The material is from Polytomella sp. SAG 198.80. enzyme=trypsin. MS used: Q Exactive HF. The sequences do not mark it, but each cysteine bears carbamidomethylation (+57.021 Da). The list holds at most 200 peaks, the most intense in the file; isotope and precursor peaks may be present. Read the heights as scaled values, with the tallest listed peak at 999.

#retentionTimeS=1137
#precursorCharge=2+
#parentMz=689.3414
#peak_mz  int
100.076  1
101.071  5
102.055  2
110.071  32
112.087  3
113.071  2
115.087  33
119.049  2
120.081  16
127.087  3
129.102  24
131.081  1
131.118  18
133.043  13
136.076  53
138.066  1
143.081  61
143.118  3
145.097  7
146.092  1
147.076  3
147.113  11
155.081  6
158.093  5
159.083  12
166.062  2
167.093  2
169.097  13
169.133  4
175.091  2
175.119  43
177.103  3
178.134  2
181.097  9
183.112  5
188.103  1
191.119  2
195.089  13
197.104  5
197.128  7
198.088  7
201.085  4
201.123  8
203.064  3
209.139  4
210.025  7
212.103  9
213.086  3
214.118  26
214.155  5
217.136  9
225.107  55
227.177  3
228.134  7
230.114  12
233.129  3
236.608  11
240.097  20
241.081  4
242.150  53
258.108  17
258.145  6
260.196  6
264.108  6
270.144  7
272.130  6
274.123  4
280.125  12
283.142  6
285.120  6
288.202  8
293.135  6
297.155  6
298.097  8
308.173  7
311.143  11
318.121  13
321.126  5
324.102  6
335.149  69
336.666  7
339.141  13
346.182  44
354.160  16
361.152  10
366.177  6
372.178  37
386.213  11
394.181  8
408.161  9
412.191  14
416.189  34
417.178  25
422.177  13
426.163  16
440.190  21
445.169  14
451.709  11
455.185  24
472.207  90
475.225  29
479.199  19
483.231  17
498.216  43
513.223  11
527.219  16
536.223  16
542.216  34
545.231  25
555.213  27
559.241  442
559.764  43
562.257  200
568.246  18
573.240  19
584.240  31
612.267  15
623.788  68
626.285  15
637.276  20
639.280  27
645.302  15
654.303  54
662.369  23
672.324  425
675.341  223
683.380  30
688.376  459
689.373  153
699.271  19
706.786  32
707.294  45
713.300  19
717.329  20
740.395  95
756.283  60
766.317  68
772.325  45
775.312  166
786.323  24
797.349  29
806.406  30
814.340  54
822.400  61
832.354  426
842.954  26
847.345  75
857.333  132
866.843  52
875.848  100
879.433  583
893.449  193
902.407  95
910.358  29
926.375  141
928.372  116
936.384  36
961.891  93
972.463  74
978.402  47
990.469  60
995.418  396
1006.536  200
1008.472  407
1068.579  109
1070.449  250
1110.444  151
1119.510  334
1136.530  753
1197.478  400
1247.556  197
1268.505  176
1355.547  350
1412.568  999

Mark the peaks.
1136.530 [y10], 879.433 [y8], 1008.472 [y9], 1119.510 [y10-NH3], 675.341 [y6], 562.257 [y5], 1247.556 [y11-NH3], 623.788 [y11-H2O++], 990.469 [y9-H2O], 242.150 [b2], 346.182 [y3], 175.119 [y1], 559.764 [y10-H2O++], 475.225 [y4], 545.231 [y5-NH3], 120.081 [imm. F], 158.093 [y1-NH3], 214.155 [a2], 101.071 [imm. Q], 112.087 [imm. R-NH3], 102.055 [imm. E]

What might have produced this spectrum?
LQQEGFLSEGNR (99%)

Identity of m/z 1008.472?
m/z 1008.472 is due to y9, that is, the last 9 residues (EGFLSEGNR), charge 1+.

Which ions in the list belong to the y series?
y1, y3, y4, y5, y6, y8, y9 and y10.